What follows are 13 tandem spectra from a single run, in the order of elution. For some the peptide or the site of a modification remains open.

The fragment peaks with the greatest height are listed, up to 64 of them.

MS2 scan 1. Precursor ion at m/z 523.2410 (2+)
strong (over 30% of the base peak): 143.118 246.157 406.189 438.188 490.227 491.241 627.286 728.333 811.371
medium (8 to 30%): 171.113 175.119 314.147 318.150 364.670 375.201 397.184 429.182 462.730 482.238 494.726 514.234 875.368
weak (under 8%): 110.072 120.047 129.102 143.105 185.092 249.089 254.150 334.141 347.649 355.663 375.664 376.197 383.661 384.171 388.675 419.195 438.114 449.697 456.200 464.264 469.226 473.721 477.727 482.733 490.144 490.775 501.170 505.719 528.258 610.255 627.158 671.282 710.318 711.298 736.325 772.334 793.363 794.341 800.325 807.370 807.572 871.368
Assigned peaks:
- immonium H, 110.072
- a2, 143.118
- b2, 171.113
- y1, 175.119
- y2, 246.157
- int(M(+15.99)T), 249.089
- b3-64, 254.150
- y5(2+), 314.147
- b3, 318.150
- y6-18(2+), 355.663
- y6(2+), 364.670
- y3, 375.201
- y7-64(2+), 406.189
- b4, 419.195
- y7-18(2+), 429.182
- y7(2+), 438.188
- y8-64(2+), 462.730
- y4, 490.227
- precursor-64(2+), 491.241
- y8(2+), 494.726
- precursor-18(2+), 514.234
- y5-17, 610.255
- y5, 627.286
- b6, 671.282
- y6-18, 710.318
- y6, 728.333
- b7-64, 736.325
- a7, 772.334
- b7, 800.325
- b8-64, 807.370
- y7-64, 811.371
- b8, 871.368
- y7, 875.368
Best candidate: GLM(+15.99)THDEAR
Chance of being right: 99%
Bonds covered: 8 of 8
Taxon: Methanococcus maripaludis
Neutral mass: 1044.467 Da
Order not fixed by the main ion series: none

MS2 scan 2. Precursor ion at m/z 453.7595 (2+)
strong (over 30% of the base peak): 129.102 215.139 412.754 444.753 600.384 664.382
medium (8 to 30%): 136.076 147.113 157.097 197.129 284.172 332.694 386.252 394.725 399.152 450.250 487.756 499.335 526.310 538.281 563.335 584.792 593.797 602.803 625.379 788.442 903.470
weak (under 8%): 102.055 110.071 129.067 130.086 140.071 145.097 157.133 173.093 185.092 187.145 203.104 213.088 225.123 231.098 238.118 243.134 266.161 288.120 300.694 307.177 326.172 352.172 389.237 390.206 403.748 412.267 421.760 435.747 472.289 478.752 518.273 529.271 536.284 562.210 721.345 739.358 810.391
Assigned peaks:
- a1, 102.055
- y1-18, 129.102
- y1-17, 130.086
- y1, 147.113
- a2, 215.139
- b2-18, 225.123
- b2, 243.134
- y5-64(2+), 300.694
- b3-18, 326.172
- y5(2+), 332.694
- y3-64, 386.252
- y6(2+), 389.237
- precursor-64(2+), 421.760
- precursor-18(2+), 444.753
- y3, 450.250
- y4-64, 499.335
- int(TIM(+15.99)R), 518.273
- y4, 563.335
- y5-64, 600.384
- y5, 664.382
Best candidate: EITIM(+15.99)RK
Chance of being right: 99%
Bonds covered: 5 of 6
Taxon: Methanococcus maripaludis
Neutral mass: 905.504 Da
Order not fixed by the main ion series: M5-R6
Likely co-fragmented peptide: GVETADYVNKHK (3+, m/z 454.24): b2 157.097, y2 284.172, y3 412.267, y4 526.310, y5 625.379, y6 788.442, y7 903.470

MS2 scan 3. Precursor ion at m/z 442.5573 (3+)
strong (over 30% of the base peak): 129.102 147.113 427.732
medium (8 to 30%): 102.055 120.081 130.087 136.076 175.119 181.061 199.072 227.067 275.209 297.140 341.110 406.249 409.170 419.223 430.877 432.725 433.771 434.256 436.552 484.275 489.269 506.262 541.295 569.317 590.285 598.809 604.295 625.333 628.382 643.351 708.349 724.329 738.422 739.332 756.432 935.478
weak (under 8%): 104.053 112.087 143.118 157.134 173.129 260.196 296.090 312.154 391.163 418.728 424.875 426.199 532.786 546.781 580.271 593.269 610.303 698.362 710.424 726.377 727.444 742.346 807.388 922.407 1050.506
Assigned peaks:
- a1, 102.055
- immonium M, 104.053
- immonium R-17, 112.087
- y1-18, 129.102
- y1-17, 130.087
- immonium Y, 136.076
- y1, 147.113
- b2-18, 227.067
- y2, 275.209
- b3-18, 341.110
- y3, 406.249
- y6-18(2+), 418.728
- y6-17(2+), 419.223
- y6(2+), 427.732
- precursor-18(3+), 436.552
- y7(2+), 484.275
- y8-17(2+), 532.786
- y8(2+), 541.295
- y4, 569.317
- b9(2+), 590.285
- y9(2+), 598.809
- b5-18, 610.303
- y5, 698.362
- b6-18, 739.332
Best candidate: EDNIREYMKK
Chance of being right: 99%
Bonds covered: 9 of 9
Taxon: Methanococcus maripaludis
Neutral mass: 1324.650 Da
Order not fixed by the main ion series: none

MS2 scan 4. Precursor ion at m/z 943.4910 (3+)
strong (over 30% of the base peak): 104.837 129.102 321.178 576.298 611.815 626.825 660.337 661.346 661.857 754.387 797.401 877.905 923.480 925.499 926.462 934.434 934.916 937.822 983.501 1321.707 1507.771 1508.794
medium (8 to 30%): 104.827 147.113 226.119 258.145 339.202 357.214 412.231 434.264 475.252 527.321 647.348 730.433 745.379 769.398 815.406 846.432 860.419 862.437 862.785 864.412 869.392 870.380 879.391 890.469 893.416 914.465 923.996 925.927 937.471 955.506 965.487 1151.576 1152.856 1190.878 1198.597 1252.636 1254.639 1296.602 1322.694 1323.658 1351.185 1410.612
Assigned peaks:
- y1-18, 129.102
- y1, 147.113
- b2-18, 226.119
- y3, 321.178
- b3-18, 339.202
- b3, 357.214
- y4, 434.264
- b5, 527.321
- b11(2+), 576.298
- b12(2+), 611.815
- y11(2+), 626.825
- b13(2+), 661.346
- y14-18(2+), 745.379
- y14(2+), 754.387
- b8, 846.432
- y8, 890.469
- y18-18(2+), 914.465
- y18(2+), 923.480
- precursor-18(3+), 937.471
- precursor-17(3+), 937.822
- a9, 955.506
- b9-18, 965.487
- b9, 983.501
- b11, 1151.576
- y11, 1252.636
- b24(2+), 1254.639
- b13, 1321.707
- y14, 1507.771
Best candidate: KDIGITSMHPAAVPGTPQHGHYVISSK
Chance of being right: 90%
Bonds covered: 12 of 26
Taxon: Methanococcus maripaludis
Neutral mass: 2827.451 Da
Order not fixed by the main ion series: K1-I3, G4-I5, T6-M8, P10-A11, P14-T16, P17-H19, G20-V23

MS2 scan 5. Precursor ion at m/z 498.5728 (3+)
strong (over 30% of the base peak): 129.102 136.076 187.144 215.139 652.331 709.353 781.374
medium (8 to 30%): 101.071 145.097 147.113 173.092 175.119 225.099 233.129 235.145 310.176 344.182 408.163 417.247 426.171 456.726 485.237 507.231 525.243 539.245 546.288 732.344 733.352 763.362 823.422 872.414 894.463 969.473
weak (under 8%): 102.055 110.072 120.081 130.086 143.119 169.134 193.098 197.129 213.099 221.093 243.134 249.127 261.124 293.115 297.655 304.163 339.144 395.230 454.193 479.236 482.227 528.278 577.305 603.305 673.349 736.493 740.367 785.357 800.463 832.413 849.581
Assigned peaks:
- immonium E, 102.055
- immonium H, 110.072
- immonium Y, 136.076
- y1, 175.119
- b2, 225.099
- y2, 304.163
- b3, 339.144
- b4-18, 408.163
- y3, 417.247
- b4, 426.171
- y7(2+), 485.237
- b5-18, 507.231
- b5, 525.243
- y4-18, 528.278
- b9(2+), 539.245
- y4, 546.288
- y5, 709.353
- b7, 785.357
- y6, 872.414
- y7, 969.473
Best candidate: SHNSVPYYELER
Chance of being right: 99%
Bonds covered: 10 of 11
Taxon: Methanococcus maripaludis
Neutral mass: 1492.697 Da
Order not fixed by the main ion series: S1-H2
Likely co-fragmented peptide: TLELGGDYK (2+, m/z 498.26): y1 147.113, b2 215.139, y2 310.176, b3 344.182, y4 482.227, y6 652.331, y7 781.374, y8 894.463

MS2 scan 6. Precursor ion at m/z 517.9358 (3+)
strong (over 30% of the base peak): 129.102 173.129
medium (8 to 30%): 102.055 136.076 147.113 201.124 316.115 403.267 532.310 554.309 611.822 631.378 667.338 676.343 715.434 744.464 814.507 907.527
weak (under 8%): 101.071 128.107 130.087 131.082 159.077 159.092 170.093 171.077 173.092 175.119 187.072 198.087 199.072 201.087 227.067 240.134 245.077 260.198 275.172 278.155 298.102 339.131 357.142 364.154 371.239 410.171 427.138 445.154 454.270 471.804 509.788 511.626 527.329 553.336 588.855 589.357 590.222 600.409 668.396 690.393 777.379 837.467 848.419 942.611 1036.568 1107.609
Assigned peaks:
- immonium E, 102.055
- y1-18, 129.102
- y1-17, 130.087
- immonium Y, 136.076
- y1, 147.113
- int(DA-28), 159.077
- int(AE-28), 173.092
- a2, 173.129
- int(DA), 187.072
- int(AE), 201.087
- b2, 201.124
- int(ED-18), 227.067
- int(ED), 245.077
- y3, 275.172
- int(EDA-18), 298.102
- int(EDA), 316.115
- int(AEY), 364.154
- y4, 403.267
- y8(2+), 454.270
- y9-18(2+), 509.788
- y5, 532.310
- y10(2+), 554.309
- y11(2+), 611.822
- y6, 631.378
- y12-18(2+), 667.338
- y12(2+), 676.343
- y7, 744.464
- y8, 907.527
- y9, 1036.568
- y10, 1107.609
Best candidate: SIEDAEYLVEKGAK
Chance of being right: 99%
Bonds covered: 11 of 13
Taxon: Methanococcus maripaludis
Neutral mass: 1550.786 Da
Order not fixed by the main ion series: S1-I2, G12-A13

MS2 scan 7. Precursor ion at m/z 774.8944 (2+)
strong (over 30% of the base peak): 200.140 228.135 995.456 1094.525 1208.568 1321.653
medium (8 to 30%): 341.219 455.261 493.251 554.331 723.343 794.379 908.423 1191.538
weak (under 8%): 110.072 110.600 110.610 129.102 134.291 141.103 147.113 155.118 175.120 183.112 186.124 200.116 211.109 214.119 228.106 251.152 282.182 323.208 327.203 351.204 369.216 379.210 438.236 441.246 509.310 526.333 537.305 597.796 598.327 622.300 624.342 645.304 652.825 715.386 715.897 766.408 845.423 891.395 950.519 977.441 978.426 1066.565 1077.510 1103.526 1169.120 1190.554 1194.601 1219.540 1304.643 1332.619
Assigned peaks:
- y1, 175.120
- int(NV-28), 186.124
- a2, 200.140
- b2-17, 211.109
- int(NV), 214.119
- b2, 228.135
- b3-18, 323.208
- int(INV), 327.203
- b3, 341.219
- y3, 379.210
- b4-17, 438.236
- b4, 455.261
- y4, 493.251
- a5, 526.333
- b5-17, 537.305
- b5, 554.331
- y5, 622.300
- b6-17, 624.342
- y6, 723.343
- y7, 794.379
- y8-17, 891.395
- y8, 908.423
- y9-18, 977.441
- y9-17, 978.426
- y9, 995.456
- y10, 1094.525
- y11-18, 1190.554
- y11-17, 1191.538
- y11, 1208.568
- y12, 1321.653
Best candidate: NIINVSNATENGFR
Chance of being right: 99%
Bonds covered: 11 of 13
Taxon: Methanococcus maripaludis
Neutral mass: 1547.774 Da
Order not fixed by the main ion series: N1-I2, G12-F13

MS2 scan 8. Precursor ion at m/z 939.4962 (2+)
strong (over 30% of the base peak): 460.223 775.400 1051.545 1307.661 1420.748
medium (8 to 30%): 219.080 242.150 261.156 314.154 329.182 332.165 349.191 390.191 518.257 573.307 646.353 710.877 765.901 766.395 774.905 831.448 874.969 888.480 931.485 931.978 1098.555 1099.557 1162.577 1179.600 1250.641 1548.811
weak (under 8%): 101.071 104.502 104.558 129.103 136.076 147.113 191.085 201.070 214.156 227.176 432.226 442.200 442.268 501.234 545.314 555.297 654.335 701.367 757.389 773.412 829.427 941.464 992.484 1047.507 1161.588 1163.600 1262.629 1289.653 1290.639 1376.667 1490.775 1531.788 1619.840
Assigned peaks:
- immonium Q, 101.071
- y1-18, 129.103
- immonium Y, 136.076
- y1, 147.113
- b2, 227.176
- y8, 773.412
- y11, 1098.555
Best candidate: ILYLNYPNNPTGAQATK
Chance of being right: 45%
Next best: IIYLNYPNNPTGAQATK (prob. 45%)
Neutral mass: 1876.978 Da

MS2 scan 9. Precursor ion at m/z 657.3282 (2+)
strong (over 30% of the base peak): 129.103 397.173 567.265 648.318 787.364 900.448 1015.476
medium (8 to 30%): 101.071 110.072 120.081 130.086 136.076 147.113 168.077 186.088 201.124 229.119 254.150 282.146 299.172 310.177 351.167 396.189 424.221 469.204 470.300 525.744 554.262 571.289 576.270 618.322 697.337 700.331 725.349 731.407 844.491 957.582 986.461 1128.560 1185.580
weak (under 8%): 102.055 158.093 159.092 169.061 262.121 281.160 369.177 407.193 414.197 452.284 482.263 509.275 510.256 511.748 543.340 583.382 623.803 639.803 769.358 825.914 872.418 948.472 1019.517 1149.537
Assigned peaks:
- a1, 101.071
- immonium E, 102.055
- immonium F, 120.081
- y1-18, 129.103
- y1-17, 130.086
- immonium Y, 136.076
- y1, 147.113
- a2, 158.093
- b2-18, 168.077
- b2-17, 169.061
- b2, 186.088
- int(LS), 201.124
- int(ID), 229.119
- int(FN), 262.121
- b3-18, 281.160
- b3-17, 282.146
- b3, 299.172
- y2, 310.177
- b4-18, 396.189
- b4-17, 397.173
- y3-17, 407.193
- b4, 414.197
- y3, 424.221
- b5-18, 509.275
- b5-17, 510.256
- y4-17, 554.262
- y4, 571.289
- precursor-18(2+), 648.318
- y5, 700.331
- b7-18, 725.349
- y6-18, 769.358
- y6, 787.364
- b8-18, 872.418
- y7, 900.448
- b9-18, 986.461
- y8, 1015.476
- y9, 1128.560
- y10, 1185.580
Best candidate: QGIDLSEFNYK
Chance of being right: 99%
Bonds covered: 10 of 10
Taxon: Methanococcus maripaludis
Neutral mass: 1312.642 Da
Order not fixed by the main ion series: none

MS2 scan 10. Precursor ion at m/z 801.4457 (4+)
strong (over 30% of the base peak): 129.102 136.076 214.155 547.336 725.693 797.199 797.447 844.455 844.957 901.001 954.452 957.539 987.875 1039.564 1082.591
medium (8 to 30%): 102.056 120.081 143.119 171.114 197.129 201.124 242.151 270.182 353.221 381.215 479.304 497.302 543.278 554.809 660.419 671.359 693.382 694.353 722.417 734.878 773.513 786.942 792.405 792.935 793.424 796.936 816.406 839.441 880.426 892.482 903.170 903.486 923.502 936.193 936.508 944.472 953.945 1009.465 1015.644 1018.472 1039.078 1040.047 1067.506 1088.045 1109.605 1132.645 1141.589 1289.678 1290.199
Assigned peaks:
- immonium E, 102.056
- immonium F, 120.081
- immonium Y, 136.076
- int(IG-28), 143.119
- int(IG), 171.114
- a2, 214.155
- b2, 242.151
- int(IGV), 270.182
- b4-17, 381.215
- b5-18, 479.304
- b5, 497.302
- y4, 547.336
- b11-18(2+), 554.809
- y5, 660.419
- b13-17(2+), 693.382
- y12(2+), 722.417
- y6, 773.513
- y13(2+), 786.942
- precursor-18(4+), 796.936
- y14(2+), 844.455
- y14(2+) iso1, 844.957
- y15-17(2+), 892.482
- y15(2+), 901.001
- y16(2+), 957.539
- y26(3+), 987.875
- y8, 1015.644
- y17(2+), 1039.078
- b10, 1039.564
- y18(2+), 1082.591
- b11-17, 1109.605
- b12, 1289.678
Best candidate: QIGVVKEGEVSYLIDENGEKELLIPKFR
Chance of being right: 90%
Bonds covered: 13 of 27
Taxon: Methanococcus maripaludis
Neutral mass: 3201.754 Da
Order not fixed by the main ion series: Q1-I2, G3-V5, K6-V10, N17-K20, E21-L22, P25-R28

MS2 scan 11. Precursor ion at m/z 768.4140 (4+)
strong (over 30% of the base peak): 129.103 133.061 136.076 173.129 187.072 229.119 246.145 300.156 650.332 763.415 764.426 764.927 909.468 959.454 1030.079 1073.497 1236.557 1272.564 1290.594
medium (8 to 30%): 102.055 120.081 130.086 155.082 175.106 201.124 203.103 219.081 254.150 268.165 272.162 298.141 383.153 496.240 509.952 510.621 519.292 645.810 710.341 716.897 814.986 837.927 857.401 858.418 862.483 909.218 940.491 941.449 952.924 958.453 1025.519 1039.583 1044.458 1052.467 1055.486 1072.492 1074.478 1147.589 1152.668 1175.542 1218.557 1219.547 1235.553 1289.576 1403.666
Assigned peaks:
- immonium E, 102.055
- b5-17, 496.240
- y5, 519.292
- y6, 650.332
- y7, 763.415
- y8, 862.483
- b10, 1039.583
- b11, 1152.668
Best candidate: IIGNDKVEAVLVGEETIPAEMVIMSTGVR
Chance of being right: 60%
Next best: anything else (prob. 40%)
Neutral mass: 3069.627 Da

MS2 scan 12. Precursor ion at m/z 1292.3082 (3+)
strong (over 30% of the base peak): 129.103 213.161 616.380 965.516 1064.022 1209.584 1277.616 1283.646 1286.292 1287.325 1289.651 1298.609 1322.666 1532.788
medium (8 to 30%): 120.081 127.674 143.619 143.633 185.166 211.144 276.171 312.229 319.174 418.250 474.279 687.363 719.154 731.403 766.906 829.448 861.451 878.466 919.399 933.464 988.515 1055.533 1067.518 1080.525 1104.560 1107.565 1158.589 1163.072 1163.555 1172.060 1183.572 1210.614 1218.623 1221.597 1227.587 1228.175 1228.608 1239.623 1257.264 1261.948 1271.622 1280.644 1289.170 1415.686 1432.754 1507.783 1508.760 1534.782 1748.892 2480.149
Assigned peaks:
- immonium F, 120.081
- a2, 185.166
- int(PI), 211.144
- b2, 213.161
- int(FK), 276.171
- b3, 312.229
- y3, 319.174
- y6, 616.380
- y7, 731.403
- y14(2+), 766.906
- b8, 861.451
- y8, 878.466
- y9, 965.516
- y18(2+), 988.515
- b19(2+), 1064.022
- y10, 1080.525
- b21-18(2+), 1163.072
- b21-17(2+), 1163.555
- b21(2+), 1172.060
- b11, 1183.572
- y11, 1209.584
- y33(3+), 1221.597
- y23-17(2+), 1280.644
- precursor-18(3+), 1286.292
- y23(2+), 1289.170
- b12, 1298.609
- y12, 1322.666
- y14, 1532.788
- y16, 1748.892
Best candidate: VIVTFDADGQHDPEDIFKVSEPILEDSFDVVVGSR
Chance of being right: 90%
Bonds covered: 16 of 34
Taxon: Methanococcus maripaludis
Neutral mass: 3873.903 Da
Order not fixed by the main ion series: V1-I2, T4-D8, G9-H11, P13-F17, K18-V19, S20-E21, P22-I23, G33-R35

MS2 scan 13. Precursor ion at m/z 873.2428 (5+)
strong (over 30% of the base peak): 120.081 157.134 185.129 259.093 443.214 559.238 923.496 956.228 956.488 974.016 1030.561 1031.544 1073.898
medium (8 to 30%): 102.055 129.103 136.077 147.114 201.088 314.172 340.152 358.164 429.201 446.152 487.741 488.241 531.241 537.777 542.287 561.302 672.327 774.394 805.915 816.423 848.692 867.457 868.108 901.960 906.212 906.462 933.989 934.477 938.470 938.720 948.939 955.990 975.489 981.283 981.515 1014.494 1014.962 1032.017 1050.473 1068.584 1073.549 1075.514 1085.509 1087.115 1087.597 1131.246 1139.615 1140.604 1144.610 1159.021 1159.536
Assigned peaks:
- immonium E, 102.055
- immonium F, 120.081
- y1-18, 129.103
- immonium Y, 136.077
- y1, 147.114
- a2, 157.134
- b2, 185.129
- b3, 314.172
- int(EEV-18), 340.152
- int(EEV), 358.164
- int(EEVA), 429.201
- b4, 443.214
- b5, 542.287
- b18-17(2+), 955.990
- y28(3+), 1073.898
Best candidate: AIEEVAEETGNPEFAKLVDYMDKGAAIIATEM(+15.99)NPFKLYK
Chance of being right: 40%
Next best: AIEEVAEETGNPEFAKLVDYM(+15.99)DKGAAIIATEMNPFKLYK (prob. 20%); anything else (prob. 40%)
Neutral mass: 4361.178 Da
Likely co-fragmented peptide: SDENLLTTLDTYLASGIHIGTQQK (3+, m/z 873.45): b4 446.152, b5 559.238, y5 561.302, b6 672.327, y10 1068.584, y11 1139.615

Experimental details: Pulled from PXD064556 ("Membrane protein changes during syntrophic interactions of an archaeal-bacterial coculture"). Species in the dataset: Nitratidesulfovibrio vulgaris str. Hildenborough and Methanococcus maripaludis S2. Sample details: treatment: monoculture; material: whole cells; medium: CCMA medium, anaerobic, 37 °C; time: stationary phase. Peptides were produced with trypsin as the protease. Data were collected with HCD fragmentation on Orbitrap Exploris 480.